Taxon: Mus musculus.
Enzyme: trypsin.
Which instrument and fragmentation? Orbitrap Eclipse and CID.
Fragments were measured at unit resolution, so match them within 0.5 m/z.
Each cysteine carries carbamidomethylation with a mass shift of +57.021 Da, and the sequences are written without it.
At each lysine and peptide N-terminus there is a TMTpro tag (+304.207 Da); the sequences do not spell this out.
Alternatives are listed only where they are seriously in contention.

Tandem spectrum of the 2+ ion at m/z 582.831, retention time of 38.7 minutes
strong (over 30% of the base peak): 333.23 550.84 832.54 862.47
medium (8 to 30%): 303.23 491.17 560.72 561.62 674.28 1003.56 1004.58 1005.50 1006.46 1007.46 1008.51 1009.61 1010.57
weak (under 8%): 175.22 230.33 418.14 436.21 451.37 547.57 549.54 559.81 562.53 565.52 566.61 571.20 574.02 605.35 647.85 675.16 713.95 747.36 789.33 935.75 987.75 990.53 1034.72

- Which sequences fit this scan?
  ADLIDTGR
Match probability: 0.85
Close rivals: none of these (prob. 0.15)

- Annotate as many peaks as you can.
  y1 175.22, y3 333.23, b2 491.17, prec-H2O(2+) 574.02, y6 674.28, y6 isotope 675.16, y7 789.33, b5 832.54, b7 990.53

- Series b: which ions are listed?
  b2, b5 and b7.

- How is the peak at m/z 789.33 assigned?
  The annotation at m/z 789.33 is y7, which stands for the last 7 residues (DLIDTGR), charge 1+.

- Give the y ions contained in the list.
  y1, y3, y6 and y7.

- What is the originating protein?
  Macrophage scavenger receptor types I and II (Msr1, Q3U2C3), residues 137 to 144.